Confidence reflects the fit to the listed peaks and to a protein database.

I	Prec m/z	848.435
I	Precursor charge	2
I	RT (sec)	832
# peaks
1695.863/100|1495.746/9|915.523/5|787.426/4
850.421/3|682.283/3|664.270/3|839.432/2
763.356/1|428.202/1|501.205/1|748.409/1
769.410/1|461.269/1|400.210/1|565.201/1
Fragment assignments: 1695.863 -> prec+, 1495.746 -> y14+, 915.523 -> y9+, 787.426 -> y8+, 682.283 -> b6+, 664.270 -> b6-H2O+, 839.432 -> prec-H2O++, 501.205 -> b5-H2O+, 769.410 -> y8-H2O+, 461.269 -> y5+
Rank 1: TVSC(+57.02)AYVKPTQSGGIK - fairly confident, 90%
Elemental formula: C73H122N20O24S; Theoretical neutral mass: 1694.8662 Da; Explained intensity: 94%; Bond coverage: 5 of 15; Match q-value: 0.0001

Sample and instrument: enzyme=trypsin.